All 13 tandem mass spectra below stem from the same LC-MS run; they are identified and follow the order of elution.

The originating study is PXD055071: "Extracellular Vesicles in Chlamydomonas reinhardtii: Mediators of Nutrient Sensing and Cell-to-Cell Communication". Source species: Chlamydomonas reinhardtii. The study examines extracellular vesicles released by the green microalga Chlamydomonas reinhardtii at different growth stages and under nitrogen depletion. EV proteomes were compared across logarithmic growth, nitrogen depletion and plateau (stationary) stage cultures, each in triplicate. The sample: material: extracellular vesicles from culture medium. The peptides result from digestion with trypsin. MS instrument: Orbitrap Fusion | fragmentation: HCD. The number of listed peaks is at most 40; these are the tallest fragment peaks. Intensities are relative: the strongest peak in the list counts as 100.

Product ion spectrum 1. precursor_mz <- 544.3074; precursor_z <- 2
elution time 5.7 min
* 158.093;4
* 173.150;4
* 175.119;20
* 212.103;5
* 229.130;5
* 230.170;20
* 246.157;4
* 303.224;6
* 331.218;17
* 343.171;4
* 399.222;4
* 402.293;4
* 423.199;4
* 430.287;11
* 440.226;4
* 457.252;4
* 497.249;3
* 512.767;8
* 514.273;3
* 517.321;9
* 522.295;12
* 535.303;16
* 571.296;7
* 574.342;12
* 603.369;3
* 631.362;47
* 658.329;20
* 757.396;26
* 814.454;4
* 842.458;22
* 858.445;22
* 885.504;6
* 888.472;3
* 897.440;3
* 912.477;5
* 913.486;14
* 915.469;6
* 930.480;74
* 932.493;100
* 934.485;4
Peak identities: 175.119 y1, 246.157 y2, 457.252 y4, 229.130 y4++, 514.273 y5, 571.296 y6, 658.329 y7, 757.396 y8, 331.218 b1, 430.287 b2, 517.321 b3, 574.342 b4, 631.362 b5, 842.458 b7, 913.486 b8, 158.093 y1-NH3, 343.171 y3-NH3, 440.226 y4-NH3, 497.249 y5-NH3, 303.224 a1, 402.293 a2, 603.369 a5, 885.504 a8, 535.303 precursor-H2O++, 212.103 PN internal, 230.170 intact tag
Match: (tmt)-TVSGGPNAR
Estimated confidence: 99%
Could also be: none
PTMs: a TMT 6/10/11-plex tag on the N-terminus; Monoisotopic mass: 1086.5985 Da

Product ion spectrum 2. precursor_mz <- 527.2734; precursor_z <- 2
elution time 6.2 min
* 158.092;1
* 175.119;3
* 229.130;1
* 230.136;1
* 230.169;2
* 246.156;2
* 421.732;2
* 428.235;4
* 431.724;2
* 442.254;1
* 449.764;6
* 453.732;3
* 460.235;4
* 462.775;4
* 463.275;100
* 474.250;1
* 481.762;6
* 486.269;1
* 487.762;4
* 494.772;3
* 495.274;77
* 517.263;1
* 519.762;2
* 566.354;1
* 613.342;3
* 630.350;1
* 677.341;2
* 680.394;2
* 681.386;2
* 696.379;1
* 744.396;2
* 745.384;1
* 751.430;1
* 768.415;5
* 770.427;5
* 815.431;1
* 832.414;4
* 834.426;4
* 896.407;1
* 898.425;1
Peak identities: 175.119 y1, 246.156 y2, 677.341 y6, 158.092 y1-NH3, 229.130 y2-NH3, 613.342 y6-CH4SO, 517.263 b3-CH4SO, 630.350 b4-CH4SO, 744.396 b5-CH4SO, 815.431 b6-CH4SO, 495.274 precursor-CH4SO++, 230.169 intact tag
Match: (tmt)-M(ox)GM(ox)LNAR
Estimated confidence: 90%
Could also be: none
PTMs: a TMT 6/10/11-plex tag on the N-terminus, oxidation on M1 and oxidation on M3; Monoisotopic mass: 1052.5310 Da

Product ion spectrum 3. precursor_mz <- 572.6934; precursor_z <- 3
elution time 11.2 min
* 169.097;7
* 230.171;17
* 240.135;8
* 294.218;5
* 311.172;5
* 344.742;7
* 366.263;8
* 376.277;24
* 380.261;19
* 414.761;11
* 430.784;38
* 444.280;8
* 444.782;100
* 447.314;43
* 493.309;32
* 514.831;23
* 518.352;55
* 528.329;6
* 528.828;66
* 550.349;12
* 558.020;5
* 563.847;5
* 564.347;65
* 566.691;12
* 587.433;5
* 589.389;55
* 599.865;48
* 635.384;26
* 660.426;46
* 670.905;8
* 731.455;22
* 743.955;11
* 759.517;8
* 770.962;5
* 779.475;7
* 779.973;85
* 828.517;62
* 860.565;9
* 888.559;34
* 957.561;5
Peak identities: 376.277 y1, 447.314 y2, 518.352 y3, 589.389 y4, 660.426 y5, 828.517 y7, 414.761 y7++, 957.561 y8, 587.433 b1, 294.218 b1++, 344.742 b2++, 759.517 b3, 380.261 b3++, 888.559 b4, 444.782 b4++, 493.309 b5++, 528.828 b6++, 564.347 b7++, 599.865 b8++, 635.384 b9++, 670.905 b10++, 860.565 a4, 566.691 precursor-H2O+++, 169.097 PA internal, 240.135 PAA internal, 311.172 PAAA internal, 230.171 intact tag
Match: (tmt)-K(tmt)TAEPAAAAAK(tmt)
Estimated confidence: 99%
Could also be: none
PTMs: a TMT 6/10/11-plex tag on the N-terminus, a TMT 6/10/11-plex tag on K1 and a TMT 6/10/11-plex tag on K11; Monoisotopic mass: 1715.0550 Da

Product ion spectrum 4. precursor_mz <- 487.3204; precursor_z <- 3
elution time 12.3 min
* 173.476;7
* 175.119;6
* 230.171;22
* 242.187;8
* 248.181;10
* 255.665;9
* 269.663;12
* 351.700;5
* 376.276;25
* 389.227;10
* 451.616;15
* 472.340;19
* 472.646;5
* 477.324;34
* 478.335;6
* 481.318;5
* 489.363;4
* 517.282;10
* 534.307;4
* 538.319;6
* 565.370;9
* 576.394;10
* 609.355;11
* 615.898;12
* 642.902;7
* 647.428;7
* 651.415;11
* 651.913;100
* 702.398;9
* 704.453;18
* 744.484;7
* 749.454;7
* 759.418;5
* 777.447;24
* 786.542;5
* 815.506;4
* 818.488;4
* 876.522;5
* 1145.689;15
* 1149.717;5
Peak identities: 376.276 y1, 472.340 y4++, 565.370 y6++, 517.282 b3, 481.318 precursor-H2O+++, 230.171 intact tag
Match: (tmt)-TGEPIK(tmt)K(tmt)
Estimated confidence: 90%
Could also be: none
PTMs: a TMT 6/10/11-plex tag on the N-terminus, a TMT 6/10/11-plex tag on K6 and a TMT 6/10/11-plex tag on K7; Monoisotopic mass: 1458.9378 Da

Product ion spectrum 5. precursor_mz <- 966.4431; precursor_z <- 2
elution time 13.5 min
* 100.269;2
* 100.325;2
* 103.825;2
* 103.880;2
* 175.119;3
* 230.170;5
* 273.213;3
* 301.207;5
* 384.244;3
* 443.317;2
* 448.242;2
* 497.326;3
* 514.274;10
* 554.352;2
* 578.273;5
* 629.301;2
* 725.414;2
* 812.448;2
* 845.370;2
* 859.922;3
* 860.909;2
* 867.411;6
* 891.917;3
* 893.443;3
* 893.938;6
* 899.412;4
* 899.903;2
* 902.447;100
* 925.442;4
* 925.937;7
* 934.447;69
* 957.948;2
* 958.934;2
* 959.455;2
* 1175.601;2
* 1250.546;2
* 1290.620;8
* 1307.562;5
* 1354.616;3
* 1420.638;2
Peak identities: 175.119 y1, 578.273 y4, 301.207 b1, 448.242 b2, 1354.616 b11, 514.274 y4-CH4SO, 629.301 y5-CH4SO, 845.370 y7-CH4SO, 1250.546 y11-CH4SO, 1307.562 y12-CH4SO, 1420.638 y13-CH4SO, 384.244 b2-CH4SO, 497.326 b3-CH4SO, 554.352 b4-CH4SO, 725.414 b6-CH4SO, 812.448 b7-CH4SO, 1290.620 b11-CH4SO, 273.213 a1, 934.447 precursor-CH4SO++, 230.170 intact tag
Match: (tmt)-AM(ox)LGGNSFSEDQQM(ox)R
Estimated confidence: 90%
Could also be: none
PTMs: a TMT 6/10/11-plex tag on the N-terminus, oxidation on M2 and oxidation on M14; Monoisotopic mass: 1930.8716 Da

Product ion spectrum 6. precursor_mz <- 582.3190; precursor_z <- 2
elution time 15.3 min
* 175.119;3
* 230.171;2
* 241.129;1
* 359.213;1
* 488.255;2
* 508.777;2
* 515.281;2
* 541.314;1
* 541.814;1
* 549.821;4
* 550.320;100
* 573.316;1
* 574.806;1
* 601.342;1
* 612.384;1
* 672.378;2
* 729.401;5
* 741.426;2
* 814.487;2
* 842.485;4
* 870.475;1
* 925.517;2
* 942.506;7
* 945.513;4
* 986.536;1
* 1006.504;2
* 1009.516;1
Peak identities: 175.119 y1, 359.213 b1, 488.255 b2, 601.342 b3, 672.378 b4, 729.401 b5, 842.485 b6, 612.384 y6-CH4SO, 741.426 y7-CH4SO, 925.517 b7-CH4SO, 814.487 a6, 550.320 precursor-CH4SO++, 573.316 precursor-H2O++, 230.171 intact tag
Match: (tmt)-EELAGLM(ox)R
Estimated confidence: 90%
Could also be: none
PTMs: a TMT 6/10/11-plex tag on the N-terminus and oxidation on M7; Monoisotopic mass: 1162.6219 Da

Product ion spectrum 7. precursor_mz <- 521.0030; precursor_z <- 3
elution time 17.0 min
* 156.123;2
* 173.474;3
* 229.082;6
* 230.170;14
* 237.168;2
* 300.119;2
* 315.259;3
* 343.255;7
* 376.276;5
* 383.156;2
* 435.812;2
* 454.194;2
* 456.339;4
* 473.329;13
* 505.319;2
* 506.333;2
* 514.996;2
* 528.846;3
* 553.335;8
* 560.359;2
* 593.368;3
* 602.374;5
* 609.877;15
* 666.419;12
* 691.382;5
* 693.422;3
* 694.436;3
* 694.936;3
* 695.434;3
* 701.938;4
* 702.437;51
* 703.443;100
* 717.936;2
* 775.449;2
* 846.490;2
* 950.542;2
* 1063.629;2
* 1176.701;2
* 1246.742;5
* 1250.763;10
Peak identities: 376.276 y1, 505.319 y2, 691.382 y4, 553.335 y6++, 609.877 y7++, 343.255 b1, 456.339 b2, 435.812 b4++, 528.846 b6++, 593.368 b7++, 315.259 a1, 514.996 precursor-H2O+++, 230.170 intact tag
Match: (tmt)-LLGK(tmt)GEEK(tmt)
Estimated confidence: 99%
Could also be: none
PTMs: a TMT 6/10/11-plex tag on the N-terminus, a TMT 6/10/11-plex tag on K4 and a TMT 6/10/11-plex tag on K8; Monoisotopic mass: 1559.9855 Da

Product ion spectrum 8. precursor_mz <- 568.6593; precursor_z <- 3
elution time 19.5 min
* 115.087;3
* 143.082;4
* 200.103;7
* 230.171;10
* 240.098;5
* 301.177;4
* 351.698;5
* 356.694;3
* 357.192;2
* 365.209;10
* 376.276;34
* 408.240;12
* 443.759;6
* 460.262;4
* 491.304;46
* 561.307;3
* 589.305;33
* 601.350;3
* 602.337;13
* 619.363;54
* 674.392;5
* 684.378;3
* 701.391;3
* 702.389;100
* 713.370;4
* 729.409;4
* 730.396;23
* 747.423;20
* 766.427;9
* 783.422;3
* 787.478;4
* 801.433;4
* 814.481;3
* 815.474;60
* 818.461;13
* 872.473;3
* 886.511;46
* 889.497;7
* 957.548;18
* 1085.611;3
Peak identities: 376.276 y1, 491.304 y2, 619.363 y3, 747.423 y4, 818.461 y5, 889.497 y6, 460.262 b2, 589.305 b3, 702.389 b4, 815.474 b5, 886.511 b6, 957.548 b7, 1085.611 b8, 601.350 y3-H2O, 602.337 y3-NH3, 301.177 y3-H2O++, 729.409 y4-H2O, 730.396 y4-NH3, 365.209 y4-H2O++, 801.433 y5-NH3, 872.473 y6-NH3, 684.378 b4-H2O, 561.307 a3, 674.392 a4, 787.478 a5, 115.087 AA-CO internal, 143.082 AA internal, 200.103 AQ internal, 230.171 intact tag
Match: (tmt)-TEELLAAQQDK(tmt)
Estimated confidence: 99%
Could also be: none
PTMs: a TMT 6/10/11-plex tag on the N-terminus and a TMT 6/10/11-plex tag on K11; Monoisotopic mass: 1702.9507 Da

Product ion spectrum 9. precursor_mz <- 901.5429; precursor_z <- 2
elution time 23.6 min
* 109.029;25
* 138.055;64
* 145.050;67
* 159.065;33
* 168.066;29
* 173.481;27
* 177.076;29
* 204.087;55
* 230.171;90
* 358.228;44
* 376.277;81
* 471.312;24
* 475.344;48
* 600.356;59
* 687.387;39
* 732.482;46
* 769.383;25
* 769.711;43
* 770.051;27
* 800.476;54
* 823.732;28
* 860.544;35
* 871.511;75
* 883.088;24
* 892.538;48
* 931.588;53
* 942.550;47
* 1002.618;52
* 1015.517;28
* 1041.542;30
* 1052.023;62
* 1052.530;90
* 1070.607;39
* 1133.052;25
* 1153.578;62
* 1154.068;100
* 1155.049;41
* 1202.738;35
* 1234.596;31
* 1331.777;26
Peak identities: 376.277 y1, 475.344 y2, 732.482 y5, 860.544 y6, 931.588 y7, 1002.618 y8, 1202.738 y10, 1331.777 y11, 358.228 b1, 471.312 b2, 600.356 b3, 687.387 b4, 800.476 b5, 871.511 b6, 942.550 b7, 1070.607 b8, 892.538 precursor-H2O++, 230.171 intact tag
Match: (tmt)-QLESLAAQGTVVK(tmt)
Estimated confidence: 99%
Could also be: none
PTMs: a TMT 6/10/11-plex tag on the N-terminus and a TMT 6/10/11-plex tag on K13; Monoisotopic mass: 1801.0715 Da

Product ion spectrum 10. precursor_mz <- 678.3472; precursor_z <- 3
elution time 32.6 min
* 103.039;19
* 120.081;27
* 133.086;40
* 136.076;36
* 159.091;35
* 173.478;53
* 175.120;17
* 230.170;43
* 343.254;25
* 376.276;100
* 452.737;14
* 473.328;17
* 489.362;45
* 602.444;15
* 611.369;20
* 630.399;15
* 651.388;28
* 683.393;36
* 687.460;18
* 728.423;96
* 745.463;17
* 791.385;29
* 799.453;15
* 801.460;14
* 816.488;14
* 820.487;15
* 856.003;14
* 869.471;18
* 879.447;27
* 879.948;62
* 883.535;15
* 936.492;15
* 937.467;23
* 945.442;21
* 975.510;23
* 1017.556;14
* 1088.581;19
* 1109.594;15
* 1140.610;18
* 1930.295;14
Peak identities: 175.120 y1, 945.442 y8, 791.385 b5, 975.510 b7, 1088.581 b8, 159.091 immonium W, 230.170 intact tag
Match: (tmt)-ELGM(ox)DLALVEWSPDGR
Estimated confidence: 90%
Could also be: none
PTMs: a TMT 6/10/11-plex tag on the N-terminus and oxidation on M4; Monoisotopic mass: 2032.0138 Da

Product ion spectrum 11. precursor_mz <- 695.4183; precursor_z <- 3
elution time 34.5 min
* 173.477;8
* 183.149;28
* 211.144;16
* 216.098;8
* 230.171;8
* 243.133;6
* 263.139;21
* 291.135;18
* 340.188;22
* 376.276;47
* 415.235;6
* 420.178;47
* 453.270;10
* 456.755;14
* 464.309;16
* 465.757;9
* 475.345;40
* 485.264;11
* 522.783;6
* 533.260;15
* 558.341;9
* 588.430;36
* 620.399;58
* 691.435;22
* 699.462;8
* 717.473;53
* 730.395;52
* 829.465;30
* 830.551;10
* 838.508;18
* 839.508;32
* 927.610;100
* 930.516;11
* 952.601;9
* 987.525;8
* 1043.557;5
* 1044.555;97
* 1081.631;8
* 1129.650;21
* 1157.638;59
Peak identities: 376.276 y1, 475.345 y2, 588.430 y3, 717.473 y4, 830.551 y5, 927.610 y6, 464.309 y6++, 558.341 b4, 730.395 b6, 829.465 b7, 930.516 b8, 987.525 b9, 1044.555 b10, 1157.638 b11, 699.462 y4-H2O, 1129.650 a11, 183.149 LP-CO internal, 211.144 LP internal, 216.098 TGG internal, 243.133 IE internal, 340.188 PIE internal, 453.270 LPIE internal, 230.171 intact tag
Match: (tmt)-TGGLGDVTGGLPIELVK(tmt)
Estimated confidence: 99%
Could also be: none
PTMs: a TMT 6/10/11-plex tag on the N-terminus and a TMT 6/10/11-plex tag on K17; Monoisotopic mass: 2083.2295 Da

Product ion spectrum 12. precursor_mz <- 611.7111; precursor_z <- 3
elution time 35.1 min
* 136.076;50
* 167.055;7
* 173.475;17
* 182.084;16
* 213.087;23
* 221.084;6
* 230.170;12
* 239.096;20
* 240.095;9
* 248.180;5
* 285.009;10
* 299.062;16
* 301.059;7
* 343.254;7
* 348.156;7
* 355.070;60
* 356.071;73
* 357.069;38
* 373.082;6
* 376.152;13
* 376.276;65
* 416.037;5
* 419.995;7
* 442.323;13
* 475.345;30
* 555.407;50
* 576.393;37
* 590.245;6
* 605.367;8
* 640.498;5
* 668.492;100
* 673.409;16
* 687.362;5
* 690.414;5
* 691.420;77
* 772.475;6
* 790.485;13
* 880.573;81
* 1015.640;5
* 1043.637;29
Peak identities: 376.276 y1, 475.345 y2, 576.393 y3, 691.420 y4, 790.485 y5, 343.254 b1, 442.323 b2, 555.407 b3, 668.492 b4, 880.573 b6, 1043.637 b7, 673.409 y4-H2O, 772.475 y5-H2O, 640.498 a4, 1015.640 a7, 213.087 PD internal, 376.152 PDY internal, 590.245 PDYVD internal, 136.076 immonium Y, 230.170 intact tag
Match: (tmt)-LVLLPDYVDTVK(tmt)
Estimated confidence: 99%
Could also be: none
PTMs: a TMT 6/10/11-plex tag on the N-terminus and a TMT 6/10/11-plex tag on K12; Monoisotopic mass: 1832.1065 Da

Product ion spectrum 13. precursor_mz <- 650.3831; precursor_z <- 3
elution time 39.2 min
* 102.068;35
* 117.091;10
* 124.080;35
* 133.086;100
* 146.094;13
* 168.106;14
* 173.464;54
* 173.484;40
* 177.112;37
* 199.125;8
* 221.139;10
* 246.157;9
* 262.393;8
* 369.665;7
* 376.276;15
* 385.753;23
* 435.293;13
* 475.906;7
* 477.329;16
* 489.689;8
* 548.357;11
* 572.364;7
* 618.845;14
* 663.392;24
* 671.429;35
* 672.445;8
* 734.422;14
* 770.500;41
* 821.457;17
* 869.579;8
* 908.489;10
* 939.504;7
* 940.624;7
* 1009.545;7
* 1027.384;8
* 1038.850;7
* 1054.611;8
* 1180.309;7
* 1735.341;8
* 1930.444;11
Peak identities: 376.276 y1, 477.329 y2, 548.357 y3, 663.392 y4, 734.422 y5, 821.457 y6, 908.489 y7, 1009.545 y8, 572.364 b4, 671.429 b5, 770.500 b6, 869.579 b7
Match: (tmt)-GVSVVVVATSSADATK(tmt)
Estimated confidence: 99%
Could also be: none
PTMs: a TMT 6/10/11-plex tag on the N-terminus and a TMT 6/10/11-plex tag on K16; Monoisotopic mass: 1948.1247 Da